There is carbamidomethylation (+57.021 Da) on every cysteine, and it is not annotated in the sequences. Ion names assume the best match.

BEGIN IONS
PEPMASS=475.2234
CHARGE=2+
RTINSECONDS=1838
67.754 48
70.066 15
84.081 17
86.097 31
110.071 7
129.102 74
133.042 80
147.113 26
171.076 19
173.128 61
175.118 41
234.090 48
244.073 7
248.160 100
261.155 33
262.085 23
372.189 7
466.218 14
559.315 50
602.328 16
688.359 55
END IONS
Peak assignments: 84.081 imm. K-17, 86.097 imm. L/I, 129.102 y1-18, 133.042 a1, 147.113 y1, 234.090 a2, 244.073 b2-18, 261.155 y2, 262.085 b2, 372.189 y3-17, 466.218 parent-18(2+), 559.315 y5, 688.359 y6
Candidate: CTEGLQNK
Posterior probability: 99%
Also possible: none
PTMs: only the fixed ones | Calculated monoisotopic mass: 948.4335 Da | Share of listed intensity explained: 60% | Bonds covered: 4 of 7 | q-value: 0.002 | Protein: 2-oxoisovalerate dehydrogenase subunit beta (bkdAB, Q88EQ1) | Protein positions: 42-49 | Order not shown by the fragments: C1-T2, G4-Q6

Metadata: Material from Pseudomonas putida KT2440 was analysed. Protease for the digest: trypsin. The experiment used LTQ Orbitrap XL as its mass spectrometer.